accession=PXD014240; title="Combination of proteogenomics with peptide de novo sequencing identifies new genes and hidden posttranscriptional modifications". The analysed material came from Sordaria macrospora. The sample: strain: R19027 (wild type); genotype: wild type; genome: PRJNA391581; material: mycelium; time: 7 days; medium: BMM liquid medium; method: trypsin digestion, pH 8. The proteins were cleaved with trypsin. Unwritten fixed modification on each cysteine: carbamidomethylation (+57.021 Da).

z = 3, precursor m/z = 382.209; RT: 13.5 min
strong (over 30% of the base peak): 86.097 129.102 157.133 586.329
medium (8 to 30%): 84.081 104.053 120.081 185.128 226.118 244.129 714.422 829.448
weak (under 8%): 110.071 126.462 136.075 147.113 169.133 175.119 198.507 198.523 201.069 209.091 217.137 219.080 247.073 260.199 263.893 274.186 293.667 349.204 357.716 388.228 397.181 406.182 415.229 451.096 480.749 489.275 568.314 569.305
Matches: {"ALMDKPTNVR": "99%"}
Modifications: none
Molecular formula: C48H85N15O15S
Monoisotopic mass: 1143.6070 Da
Cleavages seen: 8 of 9
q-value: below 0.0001
Stretches of unproven order: A1-L2
Interpreted peaks: 84.08 (immonium K-NH3) | 86.10 (immonium L/I) | 104.05 (immonium M) | 157.13 (a2) | 175.12 (y1) | 185.13 (b2) | 219.08 (internal MD-CO) | 244.13 (internal DK) | 247.07 (internal MD) | 274.19 (y2) | 293.67 (y5²⁺) | 349.20 (y6-NH3²⁺) | 357.72 (y6²⁺) | 388.23 (y3) | 415.23 (y7²⁺) | 480.75 (y8²⁺) | 489.28 (y4) | 568.31 (y5-H2O) | 569.31 (y5-NH3) | 586.33 (y5) | 714.42 (y6) | 829.45 (y7)